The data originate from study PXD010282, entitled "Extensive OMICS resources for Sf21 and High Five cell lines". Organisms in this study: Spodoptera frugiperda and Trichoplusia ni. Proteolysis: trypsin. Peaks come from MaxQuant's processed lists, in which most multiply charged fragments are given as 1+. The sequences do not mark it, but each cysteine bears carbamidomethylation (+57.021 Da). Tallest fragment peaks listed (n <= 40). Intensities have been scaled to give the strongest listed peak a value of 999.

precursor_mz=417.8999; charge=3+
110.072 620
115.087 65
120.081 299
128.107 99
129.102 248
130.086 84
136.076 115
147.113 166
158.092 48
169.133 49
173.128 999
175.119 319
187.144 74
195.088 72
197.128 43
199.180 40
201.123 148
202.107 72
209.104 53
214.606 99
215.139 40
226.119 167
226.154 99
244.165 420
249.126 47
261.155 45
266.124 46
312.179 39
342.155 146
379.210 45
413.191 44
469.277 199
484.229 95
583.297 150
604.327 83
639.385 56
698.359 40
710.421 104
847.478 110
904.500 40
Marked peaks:
- 110.07: imm. H
- 120.08: imm. F
- 129.10: y1-H2O
- 130.09: y1-NH3
- 147.11: y1
- 169.13: VP-CO internal
- 173.13: a2
- 195.09: GH internal
- 197.13: VP internal
- 201.12: b2
- 209.10: HA internal
- 226.12: PQ internal
- 226.15: y2-H2O
- 244.17: y2
- 266.12: GHA internal
- 342.16: FGH internal
- 379.21: HAAV internal
- 413.19: FGHA internal
- 469.28: y4
- 639.39: y6
- 710.42: y7
- 847.48: y8
- 904.50: y9
Top hit: SIFGHAAVPQPK
Conf.: 99%
Explained intensity: 74%
Backbone bonds with an ion: 8 of 11
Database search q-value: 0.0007
Observed mass: 1250.678 Da